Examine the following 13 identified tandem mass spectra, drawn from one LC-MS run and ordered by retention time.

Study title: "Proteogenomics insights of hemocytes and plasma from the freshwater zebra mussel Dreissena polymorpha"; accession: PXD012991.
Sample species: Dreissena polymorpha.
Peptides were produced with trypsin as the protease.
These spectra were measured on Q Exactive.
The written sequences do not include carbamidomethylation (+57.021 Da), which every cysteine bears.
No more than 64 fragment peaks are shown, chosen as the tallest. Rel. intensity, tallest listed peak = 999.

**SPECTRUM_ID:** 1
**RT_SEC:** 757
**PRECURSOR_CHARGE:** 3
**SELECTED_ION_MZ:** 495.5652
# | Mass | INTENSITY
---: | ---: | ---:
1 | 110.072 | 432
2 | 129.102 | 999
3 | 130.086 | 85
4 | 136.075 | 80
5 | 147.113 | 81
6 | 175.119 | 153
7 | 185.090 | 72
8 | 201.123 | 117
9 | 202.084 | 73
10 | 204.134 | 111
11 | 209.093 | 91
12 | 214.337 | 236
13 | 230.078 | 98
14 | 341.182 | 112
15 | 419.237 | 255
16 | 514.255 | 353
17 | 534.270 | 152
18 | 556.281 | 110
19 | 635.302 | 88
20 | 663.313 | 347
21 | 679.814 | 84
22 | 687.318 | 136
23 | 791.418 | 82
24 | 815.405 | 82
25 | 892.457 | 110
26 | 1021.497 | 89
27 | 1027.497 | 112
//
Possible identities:
  LDNDPDKMHSQGK (99%)
Assigned peaks: 147.113 = y_1, 204.134 = y_2, 556.281 = y_5, 687.318 = y_6, 815.405 = y_7, 1027.497 = y_9, 514.255 = y_9^2+, 129.102 = y_1-H2O, 130.086 = y_1-NH3, 201.123 = a_2, 341.182 = internal PDK, 110.072 = imm. H

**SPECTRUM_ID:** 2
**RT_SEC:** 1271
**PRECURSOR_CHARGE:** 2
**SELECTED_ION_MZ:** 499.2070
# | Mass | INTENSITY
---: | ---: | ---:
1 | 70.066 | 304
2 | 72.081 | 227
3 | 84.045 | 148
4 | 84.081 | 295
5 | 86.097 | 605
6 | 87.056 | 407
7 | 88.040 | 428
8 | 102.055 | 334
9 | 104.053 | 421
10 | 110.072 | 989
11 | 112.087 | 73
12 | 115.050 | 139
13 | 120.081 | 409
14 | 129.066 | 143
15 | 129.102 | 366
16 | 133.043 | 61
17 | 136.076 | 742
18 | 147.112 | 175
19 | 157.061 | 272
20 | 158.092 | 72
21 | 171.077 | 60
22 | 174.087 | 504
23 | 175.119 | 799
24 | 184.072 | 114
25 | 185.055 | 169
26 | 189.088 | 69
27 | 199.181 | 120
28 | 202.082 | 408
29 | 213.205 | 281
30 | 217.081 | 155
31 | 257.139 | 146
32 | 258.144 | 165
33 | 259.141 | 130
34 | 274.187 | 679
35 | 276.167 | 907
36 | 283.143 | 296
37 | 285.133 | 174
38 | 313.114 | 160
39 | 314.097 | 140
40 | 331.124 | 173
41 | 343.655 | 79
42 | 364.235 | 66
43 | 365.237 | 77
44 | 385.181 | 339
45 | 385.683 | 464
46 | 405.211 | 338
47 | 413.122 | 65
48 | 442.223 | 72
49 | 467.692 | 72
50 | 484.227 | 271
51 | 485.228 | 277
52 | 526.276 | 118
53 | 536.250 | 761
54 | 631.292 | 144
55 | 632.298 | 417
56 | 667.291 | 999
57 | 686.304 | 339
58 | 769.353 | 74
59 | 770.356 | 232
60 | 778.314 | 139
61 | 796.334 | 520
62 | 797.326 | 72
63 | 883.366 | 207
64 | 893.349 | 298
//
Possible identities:
  NSEMMETR (99%)
Assigned peaks: 175.119 = y_1, 276.167 = y_2, 405.211 = y_3, 536.250 = y_4, 667.291 = y_5, 796.334 = y_6, 883.366 = y_7, 202.082 = b_2, 331.124 = b_3, 158.092 = y_1-NH3, 259.141 = y_2-NH3, 778.314 = y_6-H2O, 184.072 = b_2-H2O, 185.055 = b_2-NH3, 313.114 = b_3-H2O, 314.097 = b_3-NH3, 87.056 = a_1, 174.087 = a_2, 84.045 = imm. E-H2O, 102.055 = imm. E, 104.053 = imm. M, 112.087 = imm. R-NH3

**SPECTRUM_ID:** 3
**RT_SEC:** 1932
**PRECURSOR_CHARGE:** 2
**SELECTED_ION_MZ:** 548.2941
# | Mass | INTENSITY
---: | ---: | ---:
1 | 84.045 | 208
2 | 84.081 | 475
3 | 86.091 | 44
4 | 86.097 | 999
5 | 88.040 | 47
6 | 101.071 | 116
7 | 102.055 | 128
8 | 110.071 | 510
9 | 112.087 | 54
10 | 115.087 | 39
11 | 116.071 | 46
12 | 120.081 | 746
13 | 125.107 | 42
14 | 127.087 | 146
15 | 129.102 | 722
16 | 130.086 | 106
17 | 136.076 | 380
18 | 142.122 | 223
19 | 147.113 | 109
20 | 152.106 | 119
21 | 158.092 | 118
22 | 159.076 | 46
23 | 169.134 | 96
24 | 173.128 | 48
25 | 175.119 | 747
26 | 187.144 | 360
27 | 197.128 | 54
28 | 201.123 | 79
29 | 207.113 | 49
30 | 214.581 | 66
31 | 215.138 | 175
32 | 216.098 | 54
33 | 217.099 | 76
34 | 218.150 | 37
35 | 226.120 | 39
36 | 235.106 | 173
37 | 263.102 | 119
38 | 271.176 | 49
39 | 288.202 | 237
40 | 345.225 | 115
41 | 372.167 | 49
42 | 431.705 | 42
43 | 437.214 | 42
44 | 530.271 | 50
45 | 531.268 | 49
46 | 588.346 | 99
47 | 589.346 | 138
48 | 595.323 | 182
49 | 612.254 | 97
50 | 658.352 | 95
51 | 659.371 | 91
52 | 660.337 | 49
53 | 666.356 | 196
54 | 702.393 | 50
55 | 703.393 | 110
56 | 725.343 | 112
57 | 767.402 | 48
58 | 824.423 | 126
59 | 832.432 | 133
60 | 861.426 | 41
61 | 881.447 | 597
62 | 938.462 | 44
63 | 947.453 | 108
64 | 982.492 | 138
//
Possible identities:
  LTGGTASAYVR (99%)
Assigned peaks: 175.119 = y_1, 595.323 = y_5, 666.356 = y_6, 767.402 = y_7, 824.423 = y_8, 881.447 = y_9, 982.492 = y_10, 215.138 = b_2, 158.092 = y_1-NH3, 197.128 = b_2-H2O, 187.144 = a_2, 216.098 = internal TGG, 86.097 = imm. L/I, 112.087 = imm. R-NH3, 136.076 = imm. Y

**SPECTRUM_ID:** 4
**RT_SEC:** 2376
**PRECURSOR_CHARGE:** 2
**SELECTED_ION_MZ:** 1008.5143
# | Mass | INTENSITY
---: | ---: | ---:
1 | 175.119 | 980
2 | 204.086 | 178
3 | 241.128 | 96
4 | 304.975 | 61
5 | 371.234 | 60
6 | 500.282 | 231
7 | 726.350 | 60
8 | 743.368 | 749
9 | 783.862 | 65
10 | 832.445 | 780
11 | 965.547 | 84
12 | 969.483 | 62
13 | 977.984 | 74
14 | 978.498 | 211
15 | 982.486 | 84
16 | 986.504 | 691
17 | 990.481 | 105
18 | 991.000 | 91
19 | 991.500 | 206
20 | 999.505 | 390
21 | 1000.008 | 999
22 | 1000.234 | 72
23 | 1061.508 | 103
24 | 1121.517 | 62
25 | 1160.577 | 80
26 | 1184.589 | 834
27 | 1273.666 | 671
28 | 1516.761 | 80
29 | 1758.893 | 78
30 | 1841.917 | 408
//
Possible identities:
  TRLEQDIVNDTSGHFKR (99%)
Assigned peaks: 175.119 = y_1, 832.445 = y_7, 1061.508 = y_9, 1160.577 = y_10, 1273.666 = y_11, 1516.761 = y_13, 1758.893 = y_15, 371.234 = b_3, 500.282 = b_4, 743.368 = b_6, 1184.589 = b_10, 1841.917 = b_16, 241.128 = b_2-NH3, 726.350 = b_6-NH3, 999.505 = prec-H2O^2+, 1000.008 = prec-NH3^2+

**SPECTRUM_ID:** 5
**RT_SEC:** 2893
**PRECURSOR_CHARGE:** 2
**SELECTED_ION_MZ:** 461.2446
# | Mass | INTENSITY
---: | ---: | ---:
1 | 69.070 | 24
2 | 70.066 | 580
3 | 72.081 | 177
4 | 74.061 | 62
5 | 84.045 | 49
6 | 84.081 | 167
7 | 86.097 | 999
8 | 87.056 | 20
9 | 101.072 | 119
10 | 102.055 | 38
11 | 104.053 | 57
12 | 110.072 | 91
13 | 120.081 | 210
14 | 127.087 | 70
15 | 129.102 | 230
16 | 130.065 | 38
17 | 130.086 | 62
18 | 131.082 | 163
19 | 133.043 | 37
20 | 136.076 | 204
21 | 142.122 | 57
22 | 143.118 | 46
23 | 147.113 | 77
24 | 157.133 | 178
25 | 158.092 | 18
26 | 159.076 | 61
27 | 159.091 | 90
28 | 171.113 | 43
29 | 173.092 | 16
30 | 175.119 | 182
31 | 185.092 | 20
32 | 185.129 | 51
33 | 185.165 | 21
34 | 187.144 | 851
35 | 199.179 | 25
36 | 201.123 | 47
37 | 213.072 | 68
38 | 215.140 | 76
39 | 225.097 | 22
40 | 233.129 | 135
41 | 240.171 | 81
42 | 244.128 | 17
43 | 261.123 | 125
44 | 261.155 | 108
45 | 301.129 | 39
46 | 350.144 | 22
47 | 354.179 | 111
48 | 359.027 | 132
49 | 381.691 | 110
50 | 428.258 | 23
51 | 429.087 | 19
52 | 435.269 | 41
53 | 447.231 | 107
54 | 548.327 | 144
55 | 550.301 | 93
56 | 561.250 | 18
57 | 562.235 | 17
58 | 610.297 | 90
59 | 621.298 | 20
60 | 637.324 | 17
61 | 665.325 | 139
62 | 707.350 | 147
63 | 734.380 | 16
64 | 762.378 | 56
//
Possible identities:
  TIPYWNK (98%)
Assigned peaks: 147.113 = y_1, 261.155 = y_2, 447.231 = y_3, 610.297 = y_4, 707.350 = y_5, 354.179 = y_5^2+, 215.140 = b_2, 129.102 = y_1-H2O, 130.086 = y_1-NH3, 244.128 = y_2-NH3, 74.061 = a_1, 187.144 = a_2, 233.129 = internal PY-CO, 261.123 = internal PY, 301.129 = internal WN, 70.066 = imm. P, 84.081 = imm. K-NH3, 86.097 = imm. L/I, 87.056 = imm. N, 136.076 = imm. Y, 159.091 = imm. W

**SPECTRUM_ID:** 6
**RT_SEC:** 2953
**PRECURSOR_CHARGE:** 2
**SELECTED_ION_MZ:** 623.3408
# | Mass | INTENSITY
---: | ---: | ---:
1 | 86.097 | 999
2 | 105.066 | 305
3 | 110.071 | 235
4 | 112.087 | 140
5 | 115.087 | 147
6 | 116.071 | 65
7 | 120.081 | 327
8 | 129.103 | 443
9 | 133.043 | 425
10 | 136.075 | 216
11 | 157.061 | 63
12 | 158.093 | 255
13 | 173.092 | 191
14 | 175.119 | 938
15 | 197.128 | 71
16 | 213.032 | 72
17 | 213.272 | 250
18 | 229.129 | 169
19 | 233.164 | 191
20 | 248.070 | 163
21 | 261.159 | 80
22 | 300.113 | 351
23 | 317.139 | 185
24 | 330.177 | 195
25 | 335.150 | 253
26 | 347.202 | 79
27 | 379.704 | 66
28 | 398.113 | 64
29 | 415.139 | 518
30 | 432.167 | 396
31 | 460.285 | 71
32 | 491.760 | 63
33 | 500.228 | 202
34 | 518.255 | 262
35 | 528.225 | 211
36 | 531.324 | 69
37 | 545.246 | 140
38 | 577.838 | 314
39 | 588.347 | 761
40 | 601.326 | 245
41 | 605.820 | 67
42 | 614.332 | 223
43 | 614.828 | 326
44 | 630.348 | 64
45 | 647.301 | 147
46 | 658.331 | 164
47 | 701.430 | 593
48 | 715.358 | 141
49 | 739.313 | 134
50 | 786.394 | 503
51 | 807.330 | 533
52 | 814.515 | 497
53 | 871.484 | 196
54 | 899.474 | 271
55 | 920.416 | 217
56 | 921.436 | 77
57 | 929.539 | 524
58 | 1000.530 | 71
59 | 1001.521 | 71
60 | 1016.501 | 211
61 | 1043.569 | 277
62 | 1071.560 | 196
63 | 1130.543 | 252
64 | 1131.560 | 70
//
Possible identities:
  CRDIIGALTAR (99%)
Assigned peaks: 175.119 = y_1, 347.202 = y_3, 460.285 = y_4, 531.324 = y_5, 588.347 = y_6, 701.430 = y_7, 814.515 = y_8, 929.539 = y_9, 317.139 = b_2, 432.167 = b_3, 545.246 = b_4, 658.331 = b_5, 715.358 = b_6, 786.394 = b_7, 899.474 = b_8, 1000.530 = b_9, 1071.560 = b_10, 158.093 = y_1-NH3, 229.129 = y_2-NH3, 330.177 = y_3-NH3, 300.113 = b_2-NH3, 415.139 = b_3-NH3, 528.225 = b_4-NH3, 491.760 = b_9-H2O^2+, 133.043 = a_1, 871.484 = a_8, 1043.569 = a_10, 614.332 = prec-H2O^2+, 614.828 = prec-NH3^2+, 173.092 = internal TA, 86.097 = imm. L/I, 112.087 = imm. R-NH3

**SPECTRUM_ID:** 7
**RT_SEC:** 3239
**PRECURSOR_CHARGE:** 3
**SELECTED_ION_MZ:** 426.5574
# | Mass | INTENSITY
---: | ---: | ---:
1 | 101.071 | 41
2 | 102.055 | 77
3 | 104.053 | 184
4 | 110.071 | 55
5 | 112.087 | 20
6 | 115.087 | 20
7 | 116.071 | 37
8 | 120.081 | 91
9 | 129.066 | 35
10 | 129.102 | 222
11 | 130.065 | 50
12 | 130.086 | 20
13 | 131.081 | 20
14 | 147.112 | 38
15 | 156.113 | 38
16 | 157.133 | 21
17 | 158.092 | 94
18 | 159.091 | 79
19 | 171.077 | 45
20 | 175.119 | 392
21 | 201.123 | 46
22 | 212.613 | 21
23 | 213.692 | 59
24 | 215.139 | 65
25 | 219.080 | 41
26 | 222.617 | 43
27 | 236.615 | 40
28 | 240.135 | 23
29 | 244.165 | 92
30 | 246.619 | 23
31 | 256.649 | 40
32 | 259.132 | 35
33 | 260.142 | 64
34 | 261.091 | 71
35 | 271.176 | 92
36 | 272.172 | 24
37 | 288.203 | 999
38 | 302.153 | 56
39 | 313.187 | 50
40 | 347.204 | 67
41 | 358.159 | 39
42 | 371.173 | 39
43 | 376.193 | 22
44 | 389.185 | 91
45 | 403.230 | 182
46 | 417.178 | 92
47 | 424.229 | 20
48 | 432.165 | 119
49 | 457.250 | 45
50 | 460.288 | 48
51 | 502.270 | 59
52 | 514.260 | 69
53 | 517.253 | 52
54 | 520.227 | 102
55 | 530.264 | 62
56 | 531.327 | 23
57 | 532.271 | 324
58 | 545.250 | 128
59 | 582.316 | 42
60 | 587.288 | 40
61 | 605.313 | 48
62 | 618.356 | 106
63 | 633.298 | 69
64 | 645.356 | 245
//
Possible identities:
  MKEMILEDLR (99%)
Assigned peaks: 175.119 = y_1, 288.203 = y_2, 403.230 = y_3, 532.271 = y_4, 645.356 = y_5, 260.142 = b_2, 389.185 = b_3, 520.227 = b_4, 158.092 = y_1-NH3, 271.176 = y_2-NH3, 514.260 = y_4-H2O, 371.173 = b_3-H2O, 261.091 = internal EM, 358.159 = internal LED, 502.270 = internal KEMI, 102.055 = imm. E, 104.053 = imm. M, 112.087 = imm. R-NH3

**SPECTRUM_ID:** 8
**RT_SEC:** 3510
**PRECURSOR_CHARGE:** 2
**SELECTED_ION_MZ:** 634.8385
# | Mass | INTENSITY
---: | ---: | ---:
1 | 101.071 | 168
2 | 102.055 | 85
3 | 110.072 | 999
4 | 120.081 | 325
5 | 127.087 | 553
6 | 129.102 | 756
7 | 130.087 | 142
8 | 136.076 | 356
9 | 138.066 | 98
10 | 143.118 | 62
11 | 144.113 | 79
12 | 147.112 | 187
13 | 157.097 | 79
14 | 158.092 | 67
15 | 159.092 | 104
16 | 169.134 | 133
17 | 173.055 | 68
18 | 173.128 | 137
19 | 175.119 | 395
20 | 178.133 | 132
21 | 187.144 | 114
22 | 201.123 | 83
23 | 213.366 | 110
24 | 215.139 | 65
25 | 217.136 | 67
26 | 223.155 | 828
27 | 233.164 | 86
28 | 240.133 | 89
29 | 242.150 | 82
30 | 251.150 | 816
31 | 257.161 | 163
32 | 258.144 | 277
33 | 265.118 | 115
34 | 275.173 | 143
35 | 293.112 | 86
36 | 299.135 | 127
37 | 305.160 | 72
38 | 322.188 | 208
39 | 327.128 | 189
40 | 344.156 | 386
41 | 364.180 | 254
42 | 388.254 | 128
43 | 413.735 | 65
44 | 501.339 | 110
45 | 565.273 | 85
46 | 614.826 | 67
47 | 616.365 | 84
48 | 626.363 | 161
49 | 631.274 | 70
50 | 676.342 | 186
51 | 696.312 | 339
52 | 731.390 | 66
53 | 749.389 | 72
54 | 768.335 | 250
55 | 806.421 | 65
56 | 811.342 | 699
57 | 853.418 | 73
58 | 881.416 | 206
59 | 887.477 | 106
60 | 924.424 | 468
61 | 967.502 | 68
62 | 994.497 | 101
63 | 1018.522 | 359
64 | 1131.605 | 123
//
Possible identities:
  HLMGVDDLLQK (99%)
Assigned peaks: 147.112 = y_1, 275.173 = y_2, 388.254 = y_3, 501.339 = y_4, 616.365 = y_5, 731.390 = y_6, 887.477 = y_8, 1018.522 = y_9, 1131.605 = y_10, 251.150 = b_2, 768.335 = b_7, 881.416 = b_8, 994.497 = b_9, 129.102 = y_1-H2O, 130.087 = y_1-NH3, 257.161 = y_2-H2O, 258.144 = y_2-NH3, 364.180 = b_3-H2O, 223.155 = a_2, 853.418 = a_8, 101.071 = imm. Q, 110.072 = imm. H

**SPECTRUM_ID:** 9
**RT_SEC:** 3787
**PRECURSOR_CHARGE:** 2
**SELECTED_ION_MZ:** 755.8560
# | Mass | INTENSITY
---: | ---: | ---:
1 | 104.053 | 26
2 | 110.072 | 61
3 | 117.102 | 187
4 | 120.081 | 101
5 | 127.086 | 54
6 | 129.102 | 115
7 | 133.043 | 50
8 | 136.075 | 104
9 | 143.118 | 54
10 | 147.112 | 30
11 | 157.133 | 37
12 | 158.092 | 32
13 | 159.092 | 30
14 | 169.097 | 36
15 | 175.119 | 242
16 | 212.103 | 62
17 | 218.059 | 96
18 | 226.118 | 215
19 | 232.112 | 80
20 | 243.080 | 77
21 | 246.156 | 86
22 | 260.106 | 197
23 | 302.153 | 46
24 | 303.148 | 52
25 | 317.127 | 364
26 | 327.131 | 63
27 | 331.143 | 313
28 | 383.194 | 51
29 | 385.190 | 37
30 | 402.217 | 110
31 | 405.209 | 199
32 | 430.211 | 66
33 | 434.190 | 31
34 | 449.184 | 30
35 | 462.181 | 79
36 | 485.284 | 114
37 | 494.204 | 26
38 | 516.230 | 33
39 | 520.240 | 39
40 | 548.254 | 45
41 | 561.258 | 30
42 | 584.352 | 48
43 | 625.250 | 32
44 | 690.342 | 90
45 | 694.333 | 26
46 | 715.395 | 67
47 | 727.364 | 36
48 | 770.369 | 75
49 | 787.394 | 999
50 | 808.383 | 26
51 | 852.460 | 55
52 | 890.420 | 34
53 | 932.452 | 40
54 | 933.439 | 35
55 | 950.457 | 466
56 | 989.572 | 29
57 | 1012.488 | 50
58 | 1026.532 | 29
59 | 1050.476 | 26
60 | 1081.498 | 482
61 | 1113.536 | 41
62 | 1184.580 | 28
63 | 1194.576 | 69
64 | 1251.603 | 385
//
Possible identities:
  VCGLMYPGLDTER (99%)
Assigned peaks: 175.119 = y_1, 405.209 = y_3, 520.240 = y_4, 690.342 = y_6, 787.394 = y_7, 950.457 = y_8, 1081.498 = y_9, 1194.576 = y_10, 1251.603 = y_11, 260.106 = b_2, 317.127 = b_3, 430.211 = b_4, 561.258 = b_5, 158.092 = y_1-NH3, 770.369 = y_7-NH3, 932.452 = y_8-H2O, 933.439 = y_8-NH3, 232.112 = a_2, 402.217 = a_4, 218.059 = internal CG, 302.153 = internal GLM, 331.143 = internal CGL, 383.194 = internal PGLD, 449.184 = internal MYPG, 462.181 = internal CGLM, 104.053 = imm. M, 133.043 = imm. C(cam), 136.075 = imm. Y

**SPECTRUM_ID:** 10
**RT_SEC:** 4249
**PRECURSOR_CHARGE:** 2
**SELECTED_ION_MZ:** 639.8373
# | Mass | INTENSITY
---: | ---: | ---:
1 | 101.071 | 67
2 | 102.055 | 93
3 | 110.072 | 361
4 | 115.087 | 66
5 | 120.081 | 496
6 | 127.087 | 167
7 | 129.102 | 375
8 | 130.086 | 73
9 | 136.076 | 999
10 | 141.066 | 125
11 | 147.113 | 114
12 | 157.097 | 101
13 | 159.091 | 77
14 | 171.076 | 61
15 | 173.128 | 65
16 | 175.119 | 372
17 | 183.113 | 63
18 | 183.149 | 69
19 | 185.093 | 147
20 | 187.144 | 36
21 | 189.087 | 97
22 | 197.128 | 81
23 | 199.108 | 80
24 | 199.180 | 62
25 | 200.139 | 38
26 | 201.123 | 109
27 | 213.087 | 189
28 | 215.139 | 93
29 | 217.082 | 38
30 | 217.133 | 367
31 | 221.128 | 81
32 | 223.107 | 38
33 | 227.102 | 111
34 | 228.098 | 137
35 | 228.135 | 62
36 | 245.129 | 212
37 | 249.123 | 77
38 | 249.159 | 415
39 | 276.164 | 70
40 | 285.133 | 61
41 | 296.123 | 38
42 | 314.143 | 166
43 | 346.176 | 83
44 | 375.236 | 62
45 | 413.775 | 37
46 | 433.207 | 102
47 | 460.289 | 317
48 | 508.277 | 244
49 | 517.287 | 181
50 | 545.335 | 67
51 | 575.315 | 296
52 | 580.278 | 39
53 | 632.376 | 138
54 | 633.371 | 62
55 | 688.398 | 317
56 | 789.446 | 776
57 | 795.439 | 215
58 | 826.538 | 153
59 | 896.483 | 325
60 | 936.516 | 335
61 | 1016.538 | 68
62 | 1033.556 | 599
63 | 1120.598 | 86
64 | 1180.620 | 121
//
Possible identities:
  GTSPFTLDALTR (99%)
Assigned peaks: 175.119 = y_1, 276.164 = y_2, 460.289 = y_4, 575.315 = y_5, 688.398 = y_6, 789.446 = y_7, 936.516 = y_8, 517.287 = y_9^2+, 1120.598 = y_10, 1016.538 = y_9-NH3, 508.277 = y_9-H2O^2+, 141.066 = b_2-H2O, 228.098 = b_3-H2O, 346.176 = internal PFT, 433.207 = internal TSPF, 120.081 = imm. F

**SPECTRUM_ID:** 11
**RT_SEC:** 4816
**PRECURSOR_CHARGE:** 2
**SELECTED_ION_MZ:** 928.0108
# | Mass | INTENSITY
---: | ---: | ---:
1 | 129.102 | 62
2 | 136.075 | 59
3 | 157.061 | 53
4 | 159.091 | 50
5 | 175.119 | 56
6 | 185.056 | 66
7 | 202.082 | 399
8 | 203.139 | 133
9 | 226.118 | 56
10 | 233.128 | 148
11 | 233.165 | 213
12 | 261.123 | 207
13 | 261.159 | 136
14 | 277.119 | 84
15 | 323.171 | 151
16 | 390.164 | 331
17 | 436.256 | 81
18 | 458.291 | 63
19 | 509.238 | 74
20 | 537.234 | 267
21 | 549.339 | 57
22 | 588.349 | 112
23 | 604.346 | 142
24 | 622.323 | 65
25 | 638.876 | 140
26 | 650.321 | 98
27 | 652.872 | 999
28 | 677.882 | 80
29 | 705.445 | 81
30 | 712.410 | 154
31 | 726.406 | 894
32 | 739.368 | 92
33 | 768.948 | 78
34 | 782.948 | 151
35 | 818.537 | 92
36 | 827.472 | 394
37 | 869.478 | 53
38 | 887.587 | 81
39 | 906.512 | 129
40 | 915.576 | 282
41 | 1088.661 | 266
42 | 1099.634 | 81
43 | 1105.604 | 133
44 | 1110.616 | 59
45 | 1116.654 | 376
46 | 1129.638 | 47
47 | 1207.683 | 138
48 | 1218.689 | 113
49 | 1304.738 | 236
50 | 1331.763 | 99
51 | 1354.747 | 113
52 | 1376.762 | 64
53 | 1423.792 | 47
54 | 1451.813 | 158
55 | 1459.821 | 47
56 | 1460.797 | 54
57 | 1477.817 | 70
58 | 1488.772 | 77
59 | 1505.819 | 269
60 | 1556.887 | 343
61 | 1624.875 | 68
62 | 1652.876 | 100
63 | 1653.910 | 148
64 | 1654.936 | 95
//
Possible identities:
  SNPPQILRPIPYEFIA (99%)
Assigned peaks: 203.139 = y_2, 739.368 = y_6, 1105.604 = y_9, 1218.689 = y_10, 1331.763 = y_11, 1459.821 = y_12, 1556.887 = y_13, 827.472 = y_14^2+, 202.082 = b_2, 906.512 = b_8, 1116.654 = b_10, 1376.762 = b_12, 1505.819 = b_13, 1652.876 = b_14, 185.056 = b_2-NH3, 1099.634 = b_10-NH3, 1488.772 = b_13-NH3, 1088.661 = a_10, 1477.817 = a_13, 1624.875 = a_14, 323.171 = internal PPQ, 390.164 = internal PYE, 436.256 = internal PPQI, 537.234 = internal PYEF, 549.339 = internal PPQIL, 650.321 = internal PYEFI, 705.445 = internal PPQILR, 136.075 = imm. Y

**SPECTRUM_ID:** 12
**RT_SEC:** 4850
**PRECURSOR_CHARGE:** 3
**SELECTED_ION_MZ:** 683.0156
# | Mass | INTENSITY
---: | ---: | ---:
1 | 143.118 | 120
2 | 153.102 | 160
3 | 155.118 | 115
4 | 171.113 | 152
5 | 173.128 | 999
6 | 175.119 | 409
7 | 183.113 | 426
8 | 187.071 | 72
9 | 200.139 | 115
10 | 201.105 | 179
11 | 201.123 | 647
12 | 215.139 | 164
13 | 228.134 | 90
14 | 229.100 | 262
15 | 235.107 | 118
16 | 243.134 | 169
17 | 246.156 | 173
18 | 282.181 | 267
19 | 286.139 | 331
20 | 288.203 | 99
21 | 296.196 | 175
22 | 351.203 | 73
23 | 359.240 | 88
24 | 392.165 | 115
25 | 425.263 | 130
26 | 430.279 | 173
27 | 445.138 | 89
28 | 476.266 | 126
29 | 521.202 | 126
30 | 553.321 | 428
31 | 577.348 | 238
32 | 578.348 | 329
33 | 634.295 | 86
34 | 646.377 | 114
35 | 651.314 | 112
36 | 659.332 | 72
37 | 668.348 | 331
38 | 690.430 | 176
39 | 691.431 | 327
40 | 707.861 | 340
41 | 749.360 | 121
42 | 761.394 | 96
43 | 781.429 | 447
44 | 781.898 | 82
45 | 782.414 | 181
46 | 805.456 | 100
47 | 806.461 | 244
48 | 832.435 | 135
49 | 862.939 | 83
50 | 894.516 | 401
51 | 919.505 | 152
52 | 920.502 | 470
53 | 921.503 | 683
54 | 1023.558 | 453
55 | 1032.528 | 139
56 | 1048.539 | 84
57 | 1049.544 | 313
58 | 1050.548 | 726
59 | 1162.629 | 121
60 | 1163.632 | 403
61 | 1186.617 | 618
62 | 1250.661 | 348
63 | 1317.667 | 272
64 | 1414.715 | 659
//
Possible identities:
  VTVADFPMYELLDQHIR (99%)
Assigned peaks: 175.119 = y_1, 288.203 = y_2, 425.263 = y_3, 553.321 = y_4, 668.348 = y_5, 781.429 = y_6, 894.516 = y_7, 1023.558 = y_8, 1186.617 = y_9, 1317.667 = y_10, 659.332 = y_10^2+, 1414.715 = y_11, 707.861 = y_11^2+, 201.123 = b_2, 183.113 = b_2-H2O, 282.181 = b_3-H2O, 173.128 = a_2, 143.118 = internal VA-CO, 171.113 = internal VA, 187.071 = internal AD, 201.105 = internal PM-CO, 215.139 = internal EL-CO, 229.100 = internal PM, 243.134 = internal EL, 286.139 = internal VAD, 392.165 = internal PMY

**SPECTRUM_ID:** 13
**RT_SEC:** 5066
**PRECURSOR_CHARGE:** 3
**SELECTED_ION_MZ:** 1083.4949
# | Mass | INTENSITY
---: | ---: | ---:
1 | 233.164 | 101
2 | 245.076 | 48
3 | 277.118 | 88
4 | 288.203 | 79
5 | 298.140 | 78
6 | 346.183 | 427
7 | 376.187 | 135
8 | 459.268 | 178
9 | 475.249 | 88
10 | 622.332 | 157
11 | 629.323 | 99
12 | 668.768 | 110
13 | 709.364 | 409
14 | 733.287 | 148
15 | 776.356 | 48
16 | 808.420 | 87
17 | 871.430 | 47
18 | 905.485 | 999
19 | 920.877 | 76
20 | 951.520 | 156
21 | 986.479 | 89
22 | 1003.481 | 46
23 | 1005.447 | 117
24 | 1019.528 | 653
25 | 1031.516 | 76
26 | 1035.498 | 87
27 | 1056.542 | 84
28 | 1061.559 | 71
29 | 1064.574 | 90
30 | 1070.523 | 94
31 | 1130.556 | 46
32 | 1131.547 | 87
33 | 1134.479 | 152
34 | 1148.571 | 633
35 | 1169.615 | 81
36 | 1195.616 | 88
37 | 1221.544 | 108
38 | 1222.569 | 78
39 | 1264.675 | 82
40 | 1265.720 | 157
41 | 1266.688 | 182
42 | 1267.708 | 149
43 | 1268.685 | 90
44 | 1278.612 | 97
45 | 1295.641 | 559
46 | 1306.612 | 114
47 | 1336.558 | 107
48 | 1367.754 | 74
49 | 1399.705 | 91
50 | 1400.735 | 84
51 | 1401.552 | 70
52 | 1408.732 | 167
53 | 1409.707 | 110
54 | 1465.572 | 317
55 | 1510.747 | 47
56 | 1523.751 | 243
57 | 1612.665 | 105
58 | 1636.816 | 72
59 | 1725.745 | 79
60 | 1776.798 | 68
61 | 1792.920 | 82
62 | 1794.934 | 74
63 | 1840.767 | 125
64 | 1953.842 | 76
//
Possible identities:
  TIREEM[+15.9949]NDESDEFLDLFENPVSYIGGGR (99%)
Assigned peaks: 346.183 = y_4, 459.268 = y_5, 622.332 = y_6, 709.364 = y_7, 808.420 = y_8, 905.485 = y_9, 1019.528 = y_10, 1148.571 = y_11, 1295.641 = y_12, 1408.732 = y_13, 1523.751 = y_14, 1636.816 = y_15, 629.323 = b_5, 776.356 = b_6, 1005.447 = b_8, 1134.479 = b_9, 1336.558 = b_11, 668.768 = b_11^2+, 1465.572 = b_12, 733.287 = b_12^2+, 1612.665 = b_13, 1725.745 = b_14, 1840.767 = b_15, 920.877 = b_15^2+, 1953.842 = b_16, 1130.556 = y_11-H2O, 1131.547 = y_11-NH3, 1278.612 = y_12-NH3, 245.076 = internal DE, 277.118 = internal EF, 376.187 = internal FLD